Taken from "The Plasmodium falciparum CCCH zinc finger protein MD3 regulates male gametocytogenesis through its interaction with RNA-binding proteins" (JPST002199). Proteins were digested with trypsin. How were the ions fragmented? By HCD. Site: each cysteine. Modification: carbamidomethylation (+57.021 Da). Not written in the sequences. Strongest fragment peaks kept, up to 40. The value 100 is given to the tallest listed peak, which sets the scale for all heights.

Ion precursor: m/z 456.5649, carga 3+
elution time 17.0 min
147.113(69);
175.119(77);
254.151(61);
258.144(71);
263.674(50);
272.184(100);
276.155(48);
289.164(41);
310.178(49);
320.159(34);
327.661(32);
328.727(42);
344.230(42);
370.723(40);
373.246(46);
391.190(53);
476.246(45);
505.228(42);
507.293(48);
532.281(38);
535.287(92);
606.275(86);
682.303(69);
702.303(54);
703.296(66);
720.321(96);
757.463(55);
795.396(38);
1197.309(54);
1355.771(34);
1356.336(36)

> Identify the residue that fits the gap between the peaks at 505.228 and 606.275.
Spacing 101.047 -> threonine (T), residue mass 101.048.

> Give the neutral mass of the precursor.
That works out to 1366.673 Da: (m/z − 1.00728) × 3.

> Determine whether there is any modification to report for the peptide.
None.

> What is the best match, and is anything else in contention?
SKGVYINTNDEK
Match confidence: 0.99
Alternatives: none close

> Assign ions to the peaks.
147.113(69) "y1";
175.119(77) "unknown";
254.151(61) "unknown";
258.144(71) "y2-H2O";
263.674(50) "unknown";
272.184(100) "unknown";
276.155(48) "y2";
289.164(41) "unknown";
310.178(49) "unknown";
320.159(34) "unknown";
327.661(32) "unknown";
328.727(42) "unknown";
344.230(42) "unknown";
370.723(40) "unknown";
373.246(46) "unknown";
391.190(53) "y3";
476.246(45) "unknown";
505.228(42) "y4";
507.293(48) "a5";
532.281(38) "unknown";
535.287(92) "b5";
606.275(86) "y5";
682.303(69) "unknown";
702.303(54) "y6-H2O";
703.296(66) "y6-NH3";
720.321(96) "y6";
757.463(55) "unknown";
795.396(38) "unknown";
1197.309(54) "unknown";
1355.771(34) "unknown";
1356.336(36) "unknown"

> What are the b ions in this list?
b5.

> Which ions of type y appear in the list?
y1, y2, y3, y4, y5 and y6.

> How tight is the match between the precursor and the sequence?
Expected m/z 456.5649; deviation 0.0 ppm.

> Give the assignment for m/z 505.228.
Assignment for m/z 505.228: y4, i.e. the last 4 residues (NDEK), charge 1+.